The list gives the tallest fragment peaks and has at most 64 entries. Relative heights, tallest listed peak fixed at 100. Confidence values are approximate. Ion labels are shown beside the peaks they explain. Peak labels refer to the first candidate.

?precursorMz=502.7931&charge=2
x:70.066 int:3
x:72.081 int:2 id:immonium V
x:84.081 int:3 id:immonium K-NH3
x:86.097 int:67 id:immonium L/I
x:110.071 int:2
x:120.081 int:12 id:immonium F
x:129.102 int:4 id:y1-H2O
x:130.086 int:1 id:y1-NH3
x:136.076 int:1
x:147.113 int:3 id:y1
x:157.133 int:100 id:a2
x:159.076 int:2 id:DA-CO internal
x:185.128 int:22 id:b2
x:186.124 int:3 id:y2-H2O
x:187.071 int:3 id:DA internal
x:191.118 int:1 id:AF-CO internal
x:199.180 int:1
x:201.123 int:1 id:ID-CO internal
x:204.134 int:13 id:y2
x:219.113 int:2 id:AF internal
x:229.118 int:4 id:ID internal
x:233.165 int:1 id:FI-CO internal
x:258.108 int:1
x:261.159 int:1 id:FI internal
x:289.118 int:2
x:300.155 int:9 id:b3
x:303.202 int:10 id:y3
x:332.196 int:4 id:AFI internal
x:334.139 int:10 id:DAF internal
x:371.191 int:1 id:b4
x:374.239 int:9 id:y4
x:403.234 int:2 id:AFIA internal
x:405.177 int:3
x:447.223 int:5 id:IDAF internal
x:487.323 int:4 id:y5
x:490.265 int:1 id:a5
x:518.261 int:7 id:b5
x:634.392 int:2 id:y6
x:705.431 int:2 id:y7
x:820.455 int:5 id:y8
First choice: AIDAFIAVGK 99%
Mods: none
Explained intensity: 96%
Backbone bonds with an ion: 8 of 9
Protein: 2-amino-3-ketobutyrate coenzyme A ligase (kbl, B6ESA3)
Residues: 383-392
Protein's organism: Aliivibrio salmonicida
Measured neutral mass: 1003.572 Da

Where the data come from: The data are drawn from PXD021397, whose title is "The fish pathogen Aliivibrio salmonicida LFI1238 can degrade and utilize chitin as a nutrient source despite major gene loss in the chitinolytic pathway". The sample originates from Aliivibrio salmonicida LFI1238. The sample: strain: LFI1238; medium: minimal medium with 1% beta-chitin as sole carbon source; time: mid-exponential phase. Digest: trypsin. The measurements used Q Exactive as the mass spectrometer and HCD for fragmentation.